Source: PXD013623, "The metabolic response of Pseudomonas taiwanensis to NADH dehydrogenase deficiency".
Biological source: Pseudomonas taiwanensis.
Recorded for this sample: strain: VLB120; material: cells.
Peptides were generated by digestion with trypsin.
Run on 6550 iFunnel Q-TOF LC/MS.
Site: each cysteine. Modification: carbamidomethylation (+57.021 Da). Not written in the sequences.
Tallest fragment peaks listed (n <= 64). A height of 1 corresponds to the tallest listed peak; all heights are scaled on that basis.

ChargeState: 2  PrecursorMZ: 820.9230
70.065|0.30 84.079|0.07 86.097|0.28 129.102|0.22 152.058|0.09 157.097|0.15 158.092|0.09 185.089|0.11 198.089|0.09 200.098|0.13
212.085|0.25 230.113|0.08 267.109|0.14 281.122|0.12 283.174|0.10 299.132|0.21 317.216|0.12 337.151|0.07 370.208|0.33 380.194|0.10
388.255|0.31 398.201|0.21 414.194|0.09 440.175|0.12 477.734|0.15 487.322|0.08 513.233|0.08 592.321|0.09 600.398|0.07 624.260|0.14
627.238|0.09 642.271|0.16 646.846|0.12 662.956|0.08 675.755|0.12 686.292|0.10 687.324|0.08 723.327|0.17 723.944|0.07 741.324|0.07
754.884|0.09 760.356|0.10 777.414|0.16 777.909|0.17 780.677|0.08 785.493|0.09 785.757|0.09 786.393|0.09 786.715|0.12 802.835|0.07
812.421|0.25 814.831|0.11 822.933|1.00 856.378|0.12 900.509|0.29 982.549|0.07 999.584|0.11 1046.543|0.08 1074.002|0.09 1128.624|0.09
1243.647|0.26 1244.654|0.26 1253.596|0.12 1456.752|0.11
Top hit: SPGGVDEVDNALVAGLK, probability 0.99
Chemical formula: C70H117N19O26
Monoisotopic mass: 1639.8417 Da
Share of listed intensity explained: 57%
Bond coverage: 12 of 16
Stretches of unproven order: N10-A11, G15-K17
What each peak is:
* 70.07 = Imm-P
* 84.08 = Imm-K-NH3
* 86.10 = Imm-L/I
* 129.10 = y1-H2O
* 157.10 = a2
* 185.09 = b2
* 281.12 = b4-H2O
* 299.13 = b4
* 317.22 = y3
* 370.21 = a5
* 380.19 = b5-H2O
* 388.26 = y4
* 398.20 = b5
* 414.19 = DNAL internal
* 487.32 = y5
* 513.23 = b6
* 600.40 = y6
* 624.26 = b7-H2O
* 642.27 = b7
* 723.33 = b8-H2O
* 777.41 = y16^2+
* 777.91 = y16^2+ iso1
* 785.49 = y8
* 812.42 = prec-NH3^2+
* 856.38 = b9
* 900.51 = y9
* 982.55 = y10-NH3
* 999.58 = y10
* 1128.62 = y11
* 1243.65 = y12
* 1244.65 = y12 iso1
* 1253.60 = b13
* 1456.75 = y15